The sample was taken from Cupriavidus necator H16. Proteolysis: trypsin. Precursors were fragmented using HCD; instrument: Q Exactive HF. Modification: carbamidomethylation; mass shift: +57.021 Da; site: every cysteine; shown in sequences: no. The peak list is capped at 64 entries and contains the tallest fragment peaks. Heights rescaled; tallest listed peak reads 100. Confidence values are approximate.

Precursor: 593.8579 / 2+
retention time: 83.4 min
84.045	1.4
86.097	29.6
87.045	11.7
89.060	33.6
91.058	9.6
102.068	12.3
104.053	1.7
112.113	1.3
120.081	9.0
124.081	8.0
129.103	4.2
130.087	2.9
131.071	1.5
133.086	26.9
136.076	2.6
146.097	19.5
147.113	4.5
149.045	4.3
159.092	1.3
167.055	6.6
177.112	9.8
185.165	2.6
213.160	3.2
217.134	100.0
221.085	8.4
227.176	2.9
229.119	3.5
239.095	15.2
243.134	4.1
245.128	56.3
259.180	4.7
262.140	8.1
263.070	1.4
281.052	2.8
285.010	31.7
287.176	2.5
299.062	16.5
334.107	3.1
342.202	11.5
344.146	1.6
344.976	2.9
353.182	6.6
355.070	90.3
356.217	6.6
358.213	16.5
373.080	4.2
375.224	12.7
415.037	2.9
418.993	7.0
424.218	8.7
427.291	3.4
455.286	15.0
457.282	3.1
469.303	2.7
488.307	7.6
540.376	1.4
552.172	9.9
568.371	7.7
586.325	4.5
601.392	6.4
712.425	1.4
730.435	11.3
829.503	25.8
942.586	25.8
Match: [Delta:H(2)C(2)]-AFLVELLIDK, probability 0.85
PTMs: an acetaldehyde adduct on the N-terminus
Calculated mass: 1185.7009 Da
Share of listed intensity explained: 50%
Source protein: Uncharacterized protein (H16_B0592, Q0K3N5)
Precursor neutral mass: 1185.701 Da
Order taken from the database: A1-F2
Peak annotations:
| m/z | ion |
|---|---|
| 147.113 | y(1) +K |
| 262.140 | y(2) +D |
| 375.224 | y(3) +I |
| 488.307 | y(4) +L |
| 601.392 | y(5) +L |
| 730.435 | y(6) +E |
| 829.503 | y(7) +V |
| 942.586 | y(8) +L |
| 245.128 | b(2) +[Delta:H(2)C(2)]-AF |
| 358.213 | b(3) +L |
| 457.282 | b(4) +V |
| 586.325 | b(5) +E |
| 129.103 | y(1)-H2O |
| 130.087 | y(1)-NH3 |
| 712.425 | y(6)-H2O |
| 217.134 | a(2) |
| 185.165 | internal LV-CO |
| 213.160 | internal LV |
| 227.176 | internal LL |
| 229.119 | internal VE |
| 243.134 | internal EL |
| 342.202 | internal LVE |
| 356.217 | internal ELL |
| 455.286 | internal LVEL |
| 469.303 | internal ELLI |
| 84.045 | immonium E-H2O |
| 86.097 | immonium L/I |
| 120.081 | immonium F |